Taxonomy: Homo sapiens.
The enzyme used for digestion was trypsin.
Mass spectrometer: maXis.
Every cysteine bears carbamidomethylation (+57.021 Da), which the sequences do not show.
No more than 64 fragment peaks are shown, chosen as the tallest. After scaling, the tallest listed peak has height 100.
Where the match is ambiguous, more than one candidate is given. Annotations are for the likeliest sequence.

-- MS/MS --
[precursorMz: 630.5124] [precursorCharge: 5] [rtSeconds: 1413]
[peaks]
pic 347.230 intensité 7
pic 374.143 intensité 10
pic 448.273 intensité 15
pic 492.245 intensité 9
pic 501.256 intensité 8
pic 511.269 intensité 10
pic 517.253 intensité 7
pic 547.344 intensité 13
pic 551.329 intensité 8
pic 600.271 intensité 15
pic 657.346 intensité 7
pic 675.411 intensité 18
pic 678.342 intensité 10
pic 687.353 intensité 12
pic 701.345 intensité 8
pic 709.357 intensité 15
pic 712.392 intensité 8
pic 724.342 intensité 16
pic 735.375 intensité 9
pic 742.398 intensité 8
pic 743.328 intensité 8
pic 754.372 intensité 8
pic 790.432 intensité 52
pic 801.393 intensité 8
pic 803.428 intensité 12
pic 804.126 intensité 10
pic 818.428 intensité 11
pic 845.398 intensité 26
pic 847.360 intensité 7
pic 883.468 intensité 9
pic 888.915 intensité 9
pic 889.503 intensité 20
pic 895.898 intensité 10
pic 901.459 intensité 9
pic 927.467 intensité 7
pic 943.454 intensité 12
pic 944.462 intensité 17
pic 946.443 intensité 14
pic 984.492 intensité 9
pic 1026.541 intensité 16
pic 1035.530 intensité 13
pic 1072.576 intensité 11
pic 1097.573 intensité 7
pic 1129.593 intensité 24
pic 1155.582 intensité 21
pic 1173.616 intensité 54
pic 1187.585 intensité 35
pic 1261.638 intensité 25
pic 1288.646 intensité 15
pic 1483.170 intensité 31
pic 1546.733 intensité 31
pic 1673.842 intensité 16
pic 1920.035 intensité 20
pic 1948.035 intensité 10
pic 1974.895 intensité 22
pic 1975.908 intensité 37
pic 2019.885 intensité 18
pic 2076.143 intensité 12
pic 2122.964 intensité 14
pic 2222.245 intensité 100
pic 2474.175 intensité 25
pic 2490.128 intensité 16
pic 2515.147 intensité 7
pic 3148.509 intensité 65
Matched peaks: 347.230: y3, 448.273: y4, 547.344: y5, 675.411: y6, 790.432: y7, 889.503: y8, 1026.541: y9, 1173.616: y10, 1288.646: y11, 709.357: y12²⁺, 1546.733: y13, 888.915: y15²⁺, 946.443: y16²⁺, 657.346: b5, 901.459: b7, 1129.593: b9, 1975.908: b16, 2122.964: b17, 2474.175: b20, 883.468: b7-H2O, 678.342: b11-NH3²⁺, 3148.509: parent
Call: GKWERPFEVKDTEEEDFHVDQVTTVK, 99%
Error: +3.4 ppm
Matched intensity: 43%
Backbone bonds with an ion: 16 of 25
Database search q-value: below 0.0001
Organism: Homo sapiens
Order not shown by the fragments: G1-R5, P6-F7, E8-V9, T12-E13, T24-K26